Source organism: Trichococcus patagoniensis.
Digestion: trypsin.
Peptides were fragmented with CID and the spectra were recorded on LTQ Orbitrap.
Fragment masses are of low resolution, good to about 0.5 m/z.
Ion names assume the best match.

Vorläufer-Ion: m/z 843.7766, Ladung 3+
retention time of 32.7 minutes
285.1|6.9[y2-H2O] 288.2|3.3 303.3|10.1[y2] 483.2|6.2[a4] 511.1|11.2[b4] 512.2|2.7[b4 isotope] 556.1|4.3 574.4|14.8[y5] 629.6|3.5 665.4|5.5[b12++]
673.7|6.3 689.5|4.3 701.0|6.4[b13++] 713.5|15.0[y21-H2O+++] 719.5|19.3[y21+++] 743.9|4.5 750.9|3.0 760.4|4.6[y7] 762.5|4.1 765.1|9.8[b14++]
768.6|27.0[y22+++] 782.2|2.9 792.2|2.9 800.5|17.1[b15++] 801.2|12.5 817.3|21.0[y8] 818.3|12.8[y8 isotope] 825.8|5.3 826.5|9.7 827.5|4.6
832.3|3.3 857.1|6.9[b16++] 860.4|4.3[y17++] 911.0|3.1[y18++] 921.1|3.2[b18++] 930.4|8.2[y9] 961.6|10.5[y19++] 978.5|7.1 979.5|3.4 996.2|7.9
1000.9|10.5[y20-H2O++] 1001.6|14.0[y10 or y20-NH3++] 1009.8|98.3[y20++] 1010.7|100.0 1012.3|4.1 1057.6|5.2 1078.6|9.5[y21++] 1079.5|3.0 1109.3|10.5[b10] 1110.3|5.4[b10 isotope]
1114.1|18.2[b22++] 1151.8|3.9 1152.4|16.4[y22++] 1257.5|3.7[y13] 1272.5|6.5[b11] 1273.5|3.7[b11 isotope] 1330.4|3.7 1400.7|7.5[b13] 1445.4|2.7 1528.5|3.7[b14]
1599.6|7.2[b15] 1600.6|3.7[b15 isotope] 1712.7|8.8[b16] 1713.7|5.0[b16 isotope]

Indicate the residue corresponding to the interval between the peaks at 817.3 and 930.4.
The match is leucine or isoleucine (L/I): gap 113.1, residue mass 113.1.

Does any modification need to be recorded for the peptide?
No, there is none to report.

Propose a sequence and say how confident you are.
LIFHPTTGEIYGAQAIGADGVDKR (prob. 0.99)

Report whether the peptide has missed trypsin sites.
Count: 1. Location: after K23.